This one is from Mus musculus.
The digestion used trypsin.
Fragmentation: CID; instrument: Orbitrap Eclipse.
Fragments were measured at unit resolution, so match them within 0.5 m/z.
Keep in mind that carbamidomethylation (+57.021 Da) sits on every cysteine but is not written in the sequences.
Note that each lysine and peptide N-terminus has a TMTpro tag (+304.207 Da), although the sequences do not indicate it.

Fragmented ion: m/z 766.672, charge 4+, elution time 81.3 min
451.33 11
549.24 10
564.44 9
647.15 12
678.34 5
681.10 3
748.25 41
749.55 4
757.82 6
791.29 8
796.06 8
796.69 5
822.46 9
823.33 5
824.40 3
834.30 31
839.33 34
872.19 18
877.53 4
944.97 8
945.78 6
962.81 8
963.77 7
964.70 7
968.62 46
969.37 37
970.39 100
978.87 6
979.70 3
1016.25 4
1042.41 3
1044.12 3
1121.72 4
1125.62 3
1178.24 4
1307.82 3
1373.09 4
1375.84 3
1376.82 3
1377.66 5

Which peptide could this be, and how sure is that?
  EDESIRPFKVETSDEEIK [0.99]

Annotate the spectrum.
970.39 → b11++
748.25 → b14+++
839.33 → y16+++
834.30 → b16+++
647.15 → b11+++
451.33 → y1
549.24 → b2
822.46 → y4
564.44 → y2
796.06 → y15+++
823.33 → y4 iso1
678.34 → b3
1121.72 → b14++
1125.62 → y7

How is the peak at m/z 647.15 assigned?
m/z 647.15 is assigned as b11+++, that is, the first 11 residues (EDESIRPFKVE), charge 3+.